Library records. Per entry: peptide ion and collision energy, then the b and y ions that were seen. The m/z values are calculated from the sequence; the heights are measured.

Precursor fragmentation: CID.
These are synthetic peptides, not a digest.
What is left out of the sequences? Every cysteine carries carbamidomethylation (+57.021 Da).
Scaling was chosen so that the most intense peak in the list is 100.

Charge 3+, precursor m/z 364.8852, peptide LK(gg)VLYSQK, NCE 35
147.113   7% (y1)
181.605   3% (y3^2)
228.152   5% (b3^2)
263.137   29% (y4^2)
275.171   3% (y2)
284.694   25% (b4^2)
319.679   20% (y5^2)
356.229   5% (b2)
369.213   25% (y6^2)
409.742   1% (b6^2)
455.298   26% (b3)
490.282   17% (y7^2)
525.267   100% (y4)
568.382   23% (b4)
638.351   11% (y5)
731.445   2% (b5)
737.419   3% (y6)

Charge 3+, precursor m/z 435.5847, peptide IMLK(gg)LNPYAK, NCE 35
147.113   2% (y1)
218.150   6% (y2)
239.637   19% (y4^2)
245.132   30% (b2)
296.658   8% (y5^2)
300.681   5% (b4^2)
353.200   4% (y6^2)
357.223   9% (b5^2)
358.216   18% (b3)
381.213   4% (y3)
414.244   28% (b6^2)
474.269   12% (y7^2)
478.266   100% (y4)
530.811   100% (y8^2)
579.821   2% (b9^2)
592.309   17% (y5)
596.331   43% (y9^2)
600.354   6% (b4)
705.393   6% (y6)
713.438   5% (b5)
827.481   5% (b6)

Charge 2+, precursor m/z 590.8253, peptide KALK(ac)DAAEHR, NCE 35
175.119   7% (y1)
200.139   2% (b2)
312.178   65% (y2)
313.223   13% (b3)
435.240   9% (b8^2)
441.220   14% (y3)
483.329   17% (b4)
491.259   34% (y8^2)
503.769   12% (b9^2)
512.258   18% (y4)
526.778   100% (y9^2)
583.295   58% (y5)
598.356   17% (b5)
669.393   6% (b6)
698.322   54% (y6)
740.430   6% (b7)
868.427   26% (y7)
869.473   77% (b8)
981.511   25% (y8)
1006.532   24% (b9)
1052.548   35% (y9)

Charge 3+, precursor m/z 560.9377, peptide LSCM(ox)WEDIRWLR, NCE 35
201.123   5% (b2)
361.154   4% (b3)
372.237   66% (y5^2)
429.751   5% (y6^2)
474.282   2% (y3)
494.272   44% (y7^2)
587.312   12% (y8^2)
660.830   33% (y9^2)
740.845   100% (y10^2)
743.468   3% (y5)
784.361   62% (y11^2)
938.338   9% (b7)

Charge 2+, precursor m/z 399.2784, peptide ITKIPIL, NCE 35
132.102   28% (y1)
215.139   30% (b2)
245.186   3% (y2)
277.189   6% (b5^2)
333.731   34% (b6^2)
342.239   17% (y3)
343.234   8% (b3)
455.323   6% (y4)
456.318   14% (b4)
553.371   13% (b5)
583.418   79% (y5)
666.455   100% (b6)
684.465   49% (y6)

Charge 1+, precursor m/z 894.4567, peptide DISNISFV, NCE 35
430.193   4% (b4)
465.271   1% (y4)
543.277   54% (b5)
579.314   5% (y5)
630.309   29% (b6)
666.346   9% (y6)
777.378   100% (b7)
779.430   4% (y7)

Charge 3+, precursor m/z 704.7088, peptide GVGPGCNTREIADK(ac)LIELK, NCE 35
260.197   7% (y2)
389.239   10% (y3)
486.292   3% (y8^2)
502.324   10% (y4)
514.733   3% (b10^2)
528.224   7% (b6)
571.275   14% (b11^2)
607.356   10% (y10^2)
615.408   7% (y5)
664.307   7% (b13^2)
735.930   3% (y12^2)
749.359   7% (b14^2)
785.513   10% (y6)
792.951   7% (y13^2)
805.901   14% (b15^2)
862.443   21% (b16^2)
872.967   14% (y14^2)
900.540   14% (y7)
901.477   21% (y15^2)
926.965   24% (b17^2)
950.004   38% (y16^2)
971.577   24% (y8)
978.515   100% (y17^2)
983.507   17% (b18^2)

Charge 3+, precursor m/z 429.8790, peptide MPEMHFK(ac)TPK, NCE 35
313.625   1% (b5^2)
331.697   1% (y5^2)
465.747   2% (y7^2)
530.268   4% (y8^2)
578.795   100% (y9^2)
662.387   1% (y5)

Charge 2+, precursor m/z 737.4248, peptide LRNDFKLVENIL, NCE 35
245.186   1% (y2)
270.192   3% (b2)
359.229   2% (y3)
384.235   2% (b3)
387.716   2% (b6^2)
444.259   6% (b7^2)
488.271   4% (y4)
493.793   5% (b8^2)
499.262   43% (b4)
558.314   19% (b9^2)
587.340   4% (y5)
602.832   3% (y10^2)
615.336   22% (b10^2)
646.331   26% (b5)
671.878   100% (b11^2)
680.883   16% (y11^2)
700.424   6% (y6)
774.426   31% (b6)
828.519   6% (y7)
887.510   27% (b7)
975.587   29% (y8)
986.578   49% (b8)
1115.621   26% (b9)
1204.657   2% (y10)
1229.664   4% (b10)